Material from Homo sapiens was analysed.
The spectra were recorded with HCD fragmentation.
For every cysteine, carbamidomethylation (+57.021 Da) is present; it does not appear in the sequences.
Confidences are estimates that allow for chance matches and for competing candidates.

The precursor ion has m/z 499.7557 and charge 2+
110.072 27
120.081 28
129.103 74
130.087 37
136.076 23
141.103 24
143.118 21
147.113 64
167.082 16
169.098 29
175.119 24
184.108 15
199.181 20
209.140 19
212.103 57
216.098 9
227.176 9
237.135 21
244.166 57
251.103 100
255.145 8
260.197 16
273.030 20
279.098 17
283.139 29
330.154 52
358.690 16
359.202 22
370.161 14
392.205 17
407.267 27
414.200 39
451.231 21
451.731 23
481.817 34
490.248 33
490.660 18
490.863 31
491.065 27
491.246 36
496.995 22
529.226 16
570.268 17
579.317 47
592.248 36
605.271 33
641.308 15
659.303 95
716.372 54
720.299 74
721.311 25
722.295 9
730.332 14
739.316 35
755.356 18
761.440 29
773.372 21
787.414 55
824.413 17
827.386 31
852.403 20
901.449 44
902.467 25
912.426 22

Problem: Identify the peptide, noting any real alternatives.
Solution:
* PNAHGDFLK, probability 99%

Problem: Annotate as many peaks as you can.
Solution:
m/z 110.072: imm H
m/z 120.081: imm F
m/z 129.103: y1-H2O
m/z 130.087: y1-NH3
m/z 147.113: y1
m/z 184.108: a2
m/z 212.103: b2
m/z 255.145: a3
m/z 260.197: y2
m/z 283.139: b3
m/z 358.690: y6 2+
m/z 370.161: b7 2+
m/z 407.267: y3
m/z 451.231: y8 2+
m/z 451.731: y8 2+ isotope
m/z 491.246: precursor-NH3 2+
m/z 579.317: y5
m/z 592.248: b6
m/z 716.372: y6
m/z 721.311: b7-H2O
m/z 722.295: b7-NH3
m/z 739.316: b7
m/z 787.414: y7
m/z 852.403: b8
m/z 901.449: y8

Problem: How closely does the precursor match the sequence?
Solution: Compared with the calculated m/z (499.7563), the error amounts to -1.3 ppm.

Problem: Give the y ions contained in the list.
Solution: y1, y2, y3, y5, y6, y7 and y8.